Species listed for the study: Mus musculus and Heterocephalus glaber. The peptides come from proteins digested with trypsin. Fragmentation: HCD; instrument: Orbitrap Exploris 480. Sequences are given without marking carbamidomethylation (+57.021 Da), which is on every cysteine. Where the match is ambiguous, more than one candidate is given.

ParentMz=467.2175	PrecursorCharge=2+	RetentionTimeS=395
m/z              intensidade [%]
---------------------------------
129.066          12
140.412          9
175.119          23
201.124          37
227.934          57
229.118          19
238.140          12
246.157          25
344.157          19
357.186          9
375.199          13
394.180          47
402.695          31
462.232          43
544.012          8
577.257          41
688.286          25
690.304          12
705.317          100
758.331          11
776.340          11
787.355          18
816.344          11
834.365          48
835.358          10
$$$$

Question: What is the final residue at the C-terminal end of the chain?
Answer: Residue: arginine (R).

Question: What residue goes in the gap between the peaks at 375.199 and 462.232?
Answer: Delta = 87.033; match: serine (S) (residue mass 87.032).

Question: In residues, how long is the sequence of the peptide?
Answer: Residue count: 8.

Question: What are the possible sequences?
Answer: VEQDSEAR
Certainty: 0.99

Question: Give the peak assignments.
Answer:
175.12	y_1
201.12	a_2
229.12	b_2
246.16	y_2
344.16	y_6-H2O++
357.19	y_3-H2O
375.20	y_3
462.23	y_4
577.26	y_5
688.29	b_6
705.32	y_6
816.34	y_7-H2O
834.37	y_7

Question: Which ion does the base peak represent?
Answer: m/z 705.317 = y_6; the last 6 residues (QDSEAR), charge 1+.

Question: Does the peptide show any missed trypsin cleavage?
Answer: None.

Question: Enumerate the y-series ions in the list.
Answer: y1, y2, y3, y4, y5, y6 and y7.

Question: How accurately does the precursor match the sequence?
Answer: m/z (calc) = 467.2172; error = +0.5 ppm.